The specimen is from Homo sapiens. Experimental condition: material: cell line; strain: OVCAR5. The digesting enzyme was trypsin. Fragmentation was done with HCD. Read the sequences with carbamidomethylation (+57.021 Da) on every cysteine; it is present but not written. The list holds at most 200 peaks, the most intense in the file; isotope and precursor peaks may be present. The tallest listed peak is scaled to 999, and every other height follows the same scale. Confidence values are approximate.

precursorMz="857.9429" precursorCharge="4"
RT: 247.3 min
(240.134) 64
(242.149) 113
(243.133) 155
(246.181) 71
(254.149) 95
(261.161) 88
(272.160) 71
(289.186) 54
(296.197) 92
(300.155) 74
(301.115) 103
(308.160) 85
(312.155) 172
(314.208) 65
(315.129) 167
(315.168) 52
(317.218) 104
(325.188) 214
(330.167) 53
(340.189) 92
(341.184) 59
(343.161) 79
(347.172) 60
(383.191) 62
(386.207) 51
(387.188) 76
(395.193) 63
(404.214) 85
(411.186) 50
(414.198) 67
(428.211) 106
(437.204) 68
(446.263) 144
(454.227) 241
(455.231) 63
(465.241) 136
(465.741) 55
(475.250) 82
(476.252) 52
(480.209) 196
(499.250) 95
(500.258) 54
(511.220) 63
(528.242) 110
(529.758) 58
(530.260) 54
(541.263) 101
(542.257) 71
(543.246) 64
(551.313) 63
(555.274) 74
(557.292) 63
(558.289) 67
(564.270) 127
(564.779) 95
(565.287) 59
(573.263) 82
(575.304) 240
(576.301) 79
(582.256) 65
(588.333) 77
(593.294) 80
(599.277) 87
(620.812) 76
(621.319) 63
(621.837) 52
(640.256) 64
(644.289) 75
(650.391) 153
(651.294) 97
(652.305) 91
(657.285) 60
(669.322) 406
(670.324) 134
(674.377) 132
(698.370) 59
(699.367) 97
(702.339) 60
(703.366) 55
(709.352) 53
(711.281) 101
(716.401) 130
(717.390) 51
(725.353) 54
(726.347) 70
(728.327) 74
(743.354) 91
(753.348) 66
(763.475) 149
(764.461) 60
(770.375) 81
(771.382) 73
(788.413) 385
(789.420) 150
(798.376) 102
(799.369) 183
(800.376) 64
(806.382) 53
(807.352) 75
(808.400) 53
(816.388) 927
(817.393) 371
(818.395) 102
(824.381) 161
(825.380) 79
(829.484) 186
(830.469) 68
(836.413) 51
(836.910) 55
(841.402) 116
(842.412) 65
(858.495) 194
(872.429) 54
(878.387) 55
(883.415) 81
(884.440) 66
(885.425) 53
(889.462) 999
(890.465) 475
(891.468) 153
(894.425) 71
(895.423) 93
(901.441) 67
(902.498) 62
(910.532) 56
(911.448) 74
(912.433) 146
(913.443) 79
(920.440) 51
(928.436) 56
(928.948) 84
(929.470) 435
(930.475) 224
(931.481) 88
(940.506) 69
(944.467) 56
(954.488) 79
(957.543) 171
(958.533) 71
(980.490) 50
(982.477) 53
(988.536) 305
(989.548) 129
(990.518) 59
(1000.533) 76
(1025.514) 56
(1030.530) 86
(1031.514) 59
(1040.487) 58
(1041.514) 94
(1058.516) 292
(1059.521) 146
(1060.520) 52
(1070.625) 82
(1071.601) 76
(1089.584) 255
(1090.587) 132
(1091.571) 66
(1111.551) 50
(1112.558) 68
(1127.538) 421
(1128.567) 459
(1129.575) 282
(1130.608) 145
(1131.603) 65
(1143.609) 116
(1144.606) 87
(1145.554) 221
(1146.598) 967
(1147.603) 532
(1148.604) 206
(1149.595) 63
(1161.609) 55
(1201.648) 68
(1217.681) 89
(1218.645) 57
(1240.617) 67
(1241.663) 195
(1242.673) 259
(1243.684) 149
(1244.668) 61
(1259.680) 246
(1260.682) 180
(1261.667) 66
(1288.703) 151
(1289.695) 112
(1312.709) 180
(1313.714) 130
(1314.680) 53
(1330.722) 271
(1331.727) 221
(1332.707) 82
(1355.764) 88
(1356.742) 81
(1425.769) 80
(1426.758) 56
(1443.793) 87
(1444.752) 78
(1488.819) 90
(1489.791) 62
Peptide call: NPIESQFLESLADNLNAEIALGTVTNVEEAVK
Estimated confidence: 99%
Could also be: n/a
Molecular formula: C149H242N38O54
Backbone bonds with an ion: 21 of 31
Species: Homo sapiens
Residues whose order the peaks leave open: N1-I3, L11-E18, V31-K32
Ions assigned: 242.149 -> int ALG, 243.133 -> int IE, 246.181 -> y2, 254.149 -> int SLA-H2O, 261.161 -> int FL, 272.160 -> int SLA, 300.155 -> int LAD, 301.115 -> int ADN, 308.160 -> b3-NH3, 312.155 -> int IES-H2O, 315.129 -> int NAE, 315.168 -> int VTN, 317.218 -> y3, 325.188 -> b3, 330.167 -> int IES, 340.189 -> int PIE, 343.161 -> int DNL, 387.188 -> int SLAD, 414.198 -> int LADN, 428.211 -> int LNAE, 437.204 -> b4-NH3, 446.263 -> y4, 454.227 -> b4, 455.231 -> b4 isotope, 476.252 -> int SQFL, 541.263 -> b5, 555.274 -> int PIESQ, 557.292 -> y5-H2O, 565.287 -> y11-NH3++, 575.304 -> y5, 621.837 -> y12-NH3++, 669.322 -> b6, 670.324 -> b6 isotope, 674.377 -> y6, 788.413 -> y7, 789.420 -> y7 isotope, 798.376 -> b7-H2O, 799.369 -> b7-NH3, 800.376 -> b7-NH3 isotope, 816.388 -> b7, 817.393 -> b7 isotope, 818.395 -> b7 2nd isotope, 872.429 -> y8-NH3, 889.462 -> y8, 890.465 -> y8 isotope, 891.468 -> y8 2nd isotope, 911.448 -> b8-H2O, 912.433 -> b8-NH3, 913.443 -> b8-NH3 isotope, 929.470 -> b8, 930.475 -> b8 isotope, 931.481 -> b8 2nd isotope, 988.536 -> y9, 989.548 -> y9 isotope, 1040.487 -> b9-H2O, 1058.516 -> b9, 1059.521 -> b9 isotope, 1060.520 -> b9 2nd isotope, 1089.584 -> y10, 1090.587 -> y10 isotope, 1127.538 -> b10-H2O, 1145.554 -> b10, 1146.598 -> y11, 1147.603 -> y11 isotope, 1148.604 -> y11 2nd isotope, 1240.617 -> b11-H2O, 1241.663 -> y12-H2O, 1242.673 -> y12-NH3, 1243.684 -> y12-NH3 isotope, 1259.680 -> y12, 1260.682 -> y12 isotope, 1312.709 -> y13-H2O, 1313.714 -> y13-H2O isotope, 1330.722 -> y13, 1331.727 -> y13 isotope, 1425.769 -> y14-H2O, 1443.793 -> y14, 1444.752 -> y27++